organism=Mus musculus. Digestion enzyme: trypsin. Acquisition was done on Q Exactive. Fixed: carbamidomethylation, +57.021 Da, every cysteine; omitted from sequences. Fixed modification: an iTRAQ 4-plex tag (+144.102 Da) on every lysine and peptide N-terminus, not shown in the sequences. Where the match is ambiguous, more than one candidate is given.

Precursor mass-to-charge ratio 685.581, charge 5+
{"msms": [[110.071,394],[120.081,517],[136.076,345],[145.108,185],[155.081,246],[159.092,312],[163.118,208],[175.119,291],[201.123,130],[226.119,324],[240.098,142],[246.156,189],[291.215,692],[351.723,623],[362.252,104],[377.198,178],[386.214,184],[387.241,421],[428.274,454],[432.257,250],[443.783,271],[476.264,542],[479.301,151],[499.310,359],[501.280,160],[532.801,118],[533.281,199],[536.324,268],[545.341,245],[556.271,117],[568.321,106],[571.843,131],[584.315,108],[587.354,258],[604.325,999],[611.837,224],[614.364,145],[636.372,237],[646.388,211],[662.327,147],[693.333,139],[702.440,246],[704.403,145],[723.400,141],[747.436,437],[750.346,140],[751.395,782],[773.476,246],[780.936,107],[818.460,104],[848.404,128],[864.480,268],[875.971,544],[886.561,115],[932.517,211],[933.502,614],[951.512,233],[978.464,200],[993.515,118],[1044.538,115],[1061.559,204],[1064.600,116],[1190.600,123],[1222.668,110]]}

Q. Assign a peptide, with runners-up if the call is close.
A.
1. KVADALANAAGHLDDLPGALSALSDLHAHK [0.98]

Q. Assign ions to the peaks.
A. 291.215 [y1]; 428.274 [y2]; 499.310 [y3]; 636.372 [y4]; 864.480 [y6]; 951.512 [y7]; 476.264 [y7^2]; 1064.600 [y8]; 532.801 [y8^2]; 568.321 [y9^2]; 1222.668 [y10]; 611.837 [y10^2]; 780.936 [y14^2]; 702.440 [b4]; 351.723 [b4^2]; 773.476 [b5]; 387.241 [b5^2]; 886.561 [b6]; 443.783 [b6^2]; 479.301 [b7^2]; 536.324 [b8^2]; 571.843 [b9^2]; 704.403 [b12^2]; 818.460 [b14^2]; 875.971 [b15^2]; 584.315 [b15^3]; 932.517 [b16^2]; 933.502 [y7-H2O]; 723.400 [y13-H2O^2]; 155.081 [int. PG]; 201.123 [int. LS]; 226.119 [int. PGA]; 110.071 [imm(H)]; 145.108 [intact tag]

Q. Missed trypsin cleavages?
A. The enzyme failed to cut after K1, giving a count of 1.

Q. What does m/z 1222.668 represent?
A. The identity of the m/z 1222.668 peak is y10: the last 10 residues (SALSDLHAHK), charge 1+.